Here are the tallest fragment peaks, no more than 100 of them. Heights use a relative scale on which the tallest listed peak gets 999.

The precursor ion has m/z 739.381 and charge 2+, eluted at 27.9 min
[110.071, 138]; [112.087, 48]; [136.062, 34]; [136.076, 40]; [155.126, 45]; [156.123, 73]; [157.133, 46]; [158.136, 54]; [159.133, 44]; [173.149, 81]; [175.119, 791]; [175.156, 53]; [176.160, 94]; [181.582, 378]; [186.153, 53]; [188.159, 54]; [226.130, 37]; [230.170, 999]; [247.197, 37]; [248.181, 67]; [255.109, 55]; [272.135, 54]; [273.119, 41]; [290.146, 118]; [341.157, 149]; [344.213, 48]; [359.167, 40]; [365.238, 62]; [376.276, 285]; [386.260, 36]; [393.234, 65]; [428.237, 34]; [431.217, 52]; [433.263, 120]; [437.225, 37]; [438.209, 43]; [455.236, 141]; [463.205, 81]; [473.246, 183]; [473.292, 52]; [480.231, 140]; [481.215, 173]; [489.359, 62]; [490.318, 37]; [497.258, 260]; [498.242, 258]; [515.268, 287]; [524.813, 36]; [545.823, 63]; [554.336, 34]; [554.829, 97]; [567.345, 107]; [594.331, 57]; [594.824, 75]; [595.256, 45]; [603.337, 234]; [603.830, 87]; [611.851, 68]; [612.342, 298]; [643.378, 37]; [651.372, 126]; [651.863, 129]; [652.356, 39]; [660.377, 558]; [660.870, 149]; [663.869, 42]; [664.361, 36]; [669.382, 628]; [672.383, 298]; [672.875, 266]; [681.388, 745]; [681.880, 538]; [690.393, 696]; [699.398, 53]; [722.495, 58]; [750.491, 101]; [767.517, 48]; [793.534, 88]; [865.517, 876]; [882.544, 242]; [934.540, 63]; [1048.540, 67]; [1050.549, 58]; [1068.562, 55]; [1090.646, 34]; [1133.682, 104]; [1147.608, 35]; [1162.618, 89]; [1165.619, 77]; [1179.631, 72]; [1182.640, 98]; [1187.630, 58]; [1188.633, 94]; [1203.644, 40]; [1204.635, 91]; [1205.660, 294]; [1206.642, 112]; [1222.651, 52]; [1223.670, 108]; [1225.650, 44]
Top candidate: [TMT6plex]-YK[TMT6plex]DS[Phospho]RDR
P(correct): 99%
Runners-up: none in contention
Chemical formula: C54[13C]8H103N16[15N]2O21P
Calculated monoisotopic mass: 1476.7492 Da
Matched intensity: 34%
Cleavages seen: 5 of 6
Order taken from the database: S4-R5
What each peak is: {"175.119": "y1", "290.146": "y2", "393.234": "b1", "750.491": "b2", "865.517": "b3", "272.135": "y2-H2O", "273.119": "y2-NH3", "428.237": "y3-H2O", "515.268": "y4-H3PO4", "934.540": "b4-H3PO4", "1090.646": "b5-H3PO4", "545.823": "b5-H3PO4++", "1205.660": "b6-H3PO4", "603.337": "b6-H3PO4++", "365.238": "a1", "722.495": "a2", "690.393": "precursor-H3PO4++", "112.087": "imm. R-NH3", "136.076": "imm. Y", "230.170": "cleaved tag"}

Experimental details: Sample from Plasmodium falciparum 3D7. The sample: strain: 3D7 DiCre PP7-HA:loxP; material: schizonts (saponin-lysed parasite pellet); medium: RPMI 1640 with Albumax II in human erythrocytes; extract: SMOAC phosphopeptide enrichment, basic reversed-phase fractionation; tmt channels: vehicle (DMSO) vs rapamycin-induced PP7 disruption, 5 each; fraction: fraction 4. Digestion: trypsin. Mass spectrometer: Orbitrap Eclipse. Fragmentation method: HCD.